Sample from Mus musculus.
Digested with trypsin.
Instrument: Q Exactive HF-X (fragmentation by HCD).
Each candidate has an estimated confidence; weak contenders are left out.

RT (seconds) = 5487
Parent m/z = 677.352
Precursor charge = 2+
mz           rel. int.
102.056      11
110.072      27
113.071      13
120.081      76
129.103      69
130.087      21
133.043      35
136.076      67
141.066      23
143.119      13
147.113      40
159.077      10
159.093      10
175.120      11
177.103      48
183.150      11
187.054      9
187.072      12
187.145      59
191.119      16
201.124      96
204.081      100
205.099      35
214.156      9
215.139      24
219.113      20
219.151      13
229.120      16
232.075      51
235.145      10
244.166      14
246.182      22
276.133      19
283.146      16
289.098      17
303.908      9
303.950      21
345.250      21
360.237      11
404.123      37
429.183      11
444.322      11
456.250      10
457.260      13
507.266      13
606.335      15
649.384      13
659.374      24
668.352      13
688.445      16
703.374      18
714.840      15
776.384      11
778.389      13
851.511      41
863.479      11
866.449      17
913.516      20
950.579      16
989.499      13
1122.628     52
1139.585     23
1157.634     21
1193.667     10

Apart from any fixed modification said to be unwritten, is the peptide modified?
Yes, report carbamidomethylation on C1.

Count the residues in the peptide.
The peptide has 12 residues.

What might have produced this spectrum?
1. C(cam)AGDVYMLVVVK, confident

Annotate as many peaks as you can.
y1-H2O 129.103, y1-NH3 130.087, a1 133.043, Y immonium 136.076, y1 147.113, a2 204.081, b2 232.075, y2 246.182, b3 289.098, y3 345.250, b4 404.123, y4 444.322, internal-VYML 507.266, parent-H2O²⁺ 668.352, y6 688.445, y7 851.511, y8 950.579, y10 1122.628, y11 1193.667

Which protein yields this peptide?
UDP-GlcNAc:betaGal beta-1,3-N-acetylglucosaminyltransferase 7 (B3gnt7, Q8K0J2), residues 126 to 137.